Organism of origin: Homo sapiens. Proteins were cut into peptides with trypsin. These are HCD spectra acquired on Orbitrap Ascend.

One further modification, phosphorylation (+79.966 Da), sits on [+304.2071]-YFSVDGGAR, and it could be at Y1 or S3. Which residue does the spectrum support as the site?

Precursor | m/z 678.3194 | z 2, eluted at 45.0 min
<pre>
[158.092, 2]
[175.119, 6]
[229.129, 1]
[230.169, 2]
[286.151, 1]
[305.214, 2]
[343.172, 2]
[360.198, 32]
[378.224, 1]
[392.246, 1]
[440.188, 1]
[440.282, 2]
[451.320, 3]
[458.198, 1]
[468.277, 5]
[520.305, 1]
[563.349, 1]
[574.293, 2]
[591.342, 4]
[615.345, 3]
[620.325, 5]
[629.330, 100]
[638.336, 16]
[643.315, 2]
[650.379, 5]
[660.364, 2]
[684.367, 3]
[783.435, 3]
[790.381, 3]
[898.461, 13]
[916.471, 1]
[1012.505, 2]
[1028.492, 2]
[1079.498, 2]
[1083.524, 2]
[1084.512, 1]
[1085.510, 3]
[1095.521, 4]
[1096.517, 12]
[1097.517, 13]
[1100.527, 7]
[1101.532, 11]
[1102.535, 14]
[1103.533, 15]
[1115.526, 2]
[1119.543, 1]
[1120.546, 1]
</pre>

The location is S3: [+304.2071]-YFS[+79.9663]VDGGAR. On the basis of b1 at 468.277 and b2 at 615.345, the site that fits is S3, not Y1.

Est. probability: 0.99
Annotated peaks: 158.092 y1-NH3, 175.119 y1, 229.129 y2-NH3, 286.151 y3-NH3, 305.214 whole tag, 343.172 y4-NH3, 360.198 y4, 440.282 a1, 458.198 y5-NH3, 468.277 b1, 574.293 y6, 615.345 b2, 629.330 prec-H3PO4 2+, 643.315 y7-H3PO4, 684.367 b3-H3PO4, 783.435 b4-H3PO4, 790.381 y8-H3PO4, 898.461 b5-H3PO4, 1012.505 b7-H3PO4